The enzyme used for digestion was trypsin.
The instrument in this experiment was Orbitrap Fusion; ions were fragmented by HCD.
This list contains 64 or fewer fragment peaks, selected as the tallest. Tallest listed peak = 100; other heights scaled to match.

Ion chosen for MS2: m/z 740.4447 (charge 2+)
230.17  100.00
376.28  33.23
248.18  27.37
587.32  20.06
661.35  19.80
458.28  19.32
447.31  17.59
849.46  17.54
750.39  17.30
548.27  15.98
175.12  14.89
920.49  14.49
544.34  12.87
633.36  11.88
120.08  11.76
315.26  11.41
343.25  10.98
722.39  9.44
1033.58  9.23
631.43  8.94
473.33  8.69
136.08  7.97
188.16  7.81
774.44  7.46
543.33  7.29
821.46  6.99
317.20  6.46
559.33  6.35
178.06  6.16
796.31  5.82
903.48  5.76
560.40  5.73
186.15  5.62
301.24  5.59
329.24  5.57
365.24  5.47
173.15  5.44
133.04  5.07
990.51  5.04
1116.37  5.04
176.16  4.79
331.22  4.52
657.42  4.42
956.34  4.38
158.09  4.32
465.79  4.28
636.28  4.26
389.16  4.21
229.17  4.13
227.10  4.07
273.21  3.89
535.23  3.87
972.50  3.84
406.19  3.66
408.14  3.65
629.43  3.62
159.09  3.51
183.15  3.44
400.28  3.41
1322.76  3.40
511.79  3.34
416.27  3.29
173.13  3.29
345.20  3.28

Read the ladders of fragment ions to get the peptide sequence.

In neutral form, the 2+ precursor at m/z 740.4447 has a mass of 1478.875 Da.

y ions: C-terminus first, starting mass water plus a proton (19.018):
y1 376.28: +357.26 = K(+229.16)
y2 447.31: +71.03 = A
y3 560.40: +113.09 = L/I
y4 631.43: +71.03 = A
Whole peptide (MH+) minus the last y ion: 848.45 = a gap, left open

Start at 1.007 (a proton) and follow the b series from the N-terminus:
b1 343.25: +342.24 = L/I with the terminal +229.16
b2 458.28: +115.03 = D
b3 587.32: +129.04 = E
b4 750.39: +163.07 = Y
b5 849.46: +99.07 = V
b6 920.49: +71.03 = A
b7 1033.58: +113.09 = L/I
Mass difference, last b ion to MH+ minus H2O: 428.29 = a gap that may be A + K(+229.16) (this step gives no order)

The peptide matched here is [TMT6plex]-LDEYVAIAK[TMT6plex]; its mass is calculated as 1478.875 Da. The ladders do not distinguish L from I.

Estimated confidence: 99%
Explained peaks: tag ion (230.17), y1 (376.28), b3 (587.32), b2 (458.28), y2 (447.31), b5 (849.46), b4 (750.39), b6 (920.49), a1 (315.26), b1 (343.25), a4 (722.39), b7 (1033.58), y4 (631.43), Y immonium (136.08), a5 (821.46), a3 (559.33), y3 (560.40), int(DEY) (408.14)